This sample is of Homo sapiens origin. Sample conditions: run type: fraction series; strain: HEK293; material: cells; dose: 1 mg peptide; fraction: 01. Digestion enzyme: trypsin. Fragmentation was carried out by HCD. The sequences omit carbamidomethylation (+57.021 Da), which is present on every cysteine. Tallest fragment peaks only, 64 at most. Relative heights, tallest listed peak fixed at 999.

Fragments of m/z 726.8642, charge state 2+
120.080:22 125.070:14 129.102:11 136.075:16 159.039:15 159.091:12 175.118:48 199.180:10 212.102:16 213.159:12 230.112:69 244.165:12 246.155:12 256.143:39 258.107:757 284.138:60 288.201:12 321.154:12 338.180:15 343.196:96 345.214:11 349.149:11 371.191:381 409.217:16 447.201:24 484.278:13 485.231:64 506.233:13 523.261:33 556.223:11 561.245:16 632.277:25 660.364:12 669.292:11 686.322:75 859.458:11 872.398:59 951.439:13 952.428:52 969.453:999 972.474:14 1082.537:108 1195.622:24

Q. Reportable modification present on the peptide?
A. Yes, the peptide is modified: carbamylation on the N-terminus.

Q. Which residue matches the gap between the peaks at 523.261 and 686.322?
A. The difference is 163.061, which corresponds to tyrosine (Y), residue mass 163.063.

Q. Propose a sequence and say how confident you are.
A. [Carbamyl]-DVLLPWYNAYR
P(correct): 99%

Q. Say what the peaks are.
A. 136.075 imm. Y, 159.039 b1, 159.091 imm. W, 175.118 y1, 213.159 int(VL), 230.112 a2, 256.143 int(PW-CO), 258.107 b2, 284.138 int(PW), 321.154 y2-NH3, 338.180 y2, 343.196 a3, 349.149 int(YNA), 371.191 b3, 409.217 y3, 447.201 int(PWY), 484.278 b4, 485.231 y7++, 506.233 y4-NH3, 523.261 y4, 561.245 int(PWYN), 632.277 int(PWYNA), 669.292 y5-NH3, 686.322 y5, 872.398 y6, 952.428 y7-NH3, 969.453 y7, 1082.537 y8, 1195.622 y9

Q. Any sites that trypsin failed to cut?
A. Missed cleavages: none.